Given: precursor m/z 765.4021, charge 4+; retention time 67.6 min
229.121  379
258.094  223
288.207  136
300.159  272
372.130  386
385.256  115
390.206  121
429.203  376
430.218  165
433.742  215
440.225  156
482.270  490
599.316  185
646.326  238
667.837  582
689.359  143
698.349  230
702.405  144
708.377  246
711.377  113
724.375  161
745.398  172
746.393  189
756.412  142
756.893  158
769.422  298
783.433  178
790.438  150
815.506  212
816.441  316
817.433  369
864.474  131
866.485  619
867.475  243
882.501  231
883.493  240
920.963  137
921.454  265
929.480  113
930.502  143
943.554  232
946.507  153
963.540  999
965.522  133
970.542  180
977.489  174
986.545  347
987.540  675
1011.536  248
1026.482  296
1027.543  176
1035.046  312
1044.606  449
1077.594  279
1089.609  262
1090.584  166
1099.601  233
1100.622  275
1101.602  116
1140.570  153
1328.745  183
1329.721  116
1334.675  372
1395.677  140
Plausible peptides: {"ETVKPVEVEEGESVVLPC[Carbamidomethyl]NPPPSAEPLR": "high"}
Elemental formula: C133H216N34O46S
Monoisotopic mass: 3057.5329 Da
Precursor error: +15.2 ppm
Share of listed intensity explained: 38%
Backbone bonds with an ion: 14 of 27
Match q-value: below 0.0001
Protein: Neural cell adhesion molecule L1 (L1CAM, P32004)
Species: Homo sapiens
Observed mass: 3057.579 Da
Stretches of unproven order: E1-E7, E12-V14, P17-C18, P22-E25, L27-R28
Labelled peaks:
288.207 y2
385.256 y3
433.742 y8 2+
482.270 y9 2+
599.316 b11 2+
667.837 y12 2+
698.349 b13-H2O 2+
724.375 y13 2+
756.893 b14 2+
769.422 y7
783.433 b7
864.474 b8-H2O
866.485 y8
882.501 b8
946.507 y9-NH3
963.540 y9
1011.536 b9
1077.594 y10
1140.570 b10
1334.675 y12
1395.677 b13-H2O

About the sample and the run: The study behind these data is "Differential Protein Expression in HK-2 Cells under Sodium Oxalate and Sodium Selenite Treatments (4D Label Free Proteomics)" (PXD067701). The sample is from Homo sapiens. Sample details: strain: HK-2; material: cells. Enzyme used for proteolysis: trypsin. Instrument and fragmentation method: Q Exactive, HCD.